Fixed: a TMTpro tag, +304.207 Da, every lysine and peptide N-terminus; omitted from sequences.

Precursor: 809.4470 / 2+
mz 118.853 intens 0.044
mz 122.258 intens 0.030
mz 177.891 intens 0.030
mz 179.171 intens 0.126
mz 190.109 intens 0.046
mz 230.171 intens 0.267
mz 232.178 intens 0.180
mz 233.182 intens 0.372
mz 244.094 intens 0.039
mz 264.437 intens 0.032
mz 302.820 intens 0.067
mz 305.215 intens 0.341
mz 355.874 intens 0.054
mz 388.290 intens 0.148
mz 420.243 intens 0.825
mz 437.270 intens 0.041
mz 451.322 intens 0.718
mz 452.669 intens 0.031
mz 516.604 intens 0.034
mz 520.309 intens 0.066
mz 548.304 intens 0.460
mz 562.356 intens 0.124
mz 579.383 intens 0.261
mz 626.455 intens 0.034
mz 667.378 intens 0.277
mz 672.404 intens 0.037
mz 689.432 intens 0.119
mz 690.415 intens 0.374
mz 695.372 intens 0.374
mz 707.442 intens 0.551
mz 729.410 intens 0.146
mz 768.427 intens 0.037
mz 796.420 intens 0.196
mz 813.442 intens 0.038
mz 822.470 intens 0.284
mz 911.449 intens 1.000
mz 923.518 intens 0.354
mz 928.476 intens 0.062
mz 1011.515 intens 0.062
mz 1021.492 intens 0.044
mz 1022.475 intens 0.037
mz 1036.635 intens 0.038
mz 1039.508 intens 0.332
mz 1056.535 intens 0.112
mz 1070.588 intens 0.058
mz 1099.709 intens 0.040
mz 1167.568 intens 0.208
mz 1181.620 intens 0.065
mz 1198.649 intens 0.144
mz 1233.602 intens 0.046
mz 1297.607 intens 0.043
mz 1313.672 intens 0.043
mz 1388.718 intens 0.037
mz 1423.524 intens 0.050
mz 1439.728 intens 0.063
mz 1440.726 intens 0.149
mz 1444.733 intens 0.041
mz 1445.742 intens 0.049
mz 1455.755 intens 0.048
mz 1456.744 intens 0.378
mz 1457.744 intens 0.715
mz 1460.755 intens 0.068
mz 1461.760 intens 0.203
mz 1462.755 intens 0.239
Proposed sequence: DQFTDQQK [confident, 99%]
Mods: only the fixed ones; Monoisotopic mass: 1616.8655 Da; Mass error: +8.6 ppm; Intensity explained: 64%; Bonds covered: 7 of 7; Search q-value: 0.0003; Source protein: Unconventional myosin-Ib (Myo1b, P46735); Position in protein: 899-906; Protein's organism: Mus musculus; Stretches of unproven order: none
Fragment annotation:
ion	m/z
DQ internal	244.094
tag ion	305.215
b1	420.243
y1	451.322
a2	520.309
b2	548.304
y2-NH3	562.356
y2	579.383
a3	667.378
y3-H2O	689.432
y3-NH3	690.415
b3	695.372
y3	707.442
a4	768.427
b4	796.420
y4	822.470
b5	911.449
y5	923.518
a6	1011.515
b6-H2O	1021.492
b6-NH3	1022.475
b6	1039.508
y6	1070.588
b7	1167.568
y7-NH3	1181.620
y7	1198.649

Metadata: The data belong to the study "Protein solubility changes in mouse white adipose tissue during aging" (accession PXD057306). Species: Mus musculus. Recorded for this sample: run type: fraction series; material: white adipose tissue; fraction: basic pH reverse phase fraction 19. Digestion was done with trypsin. Instrument used: Q Exactive HF. Fragmentation used: HCD.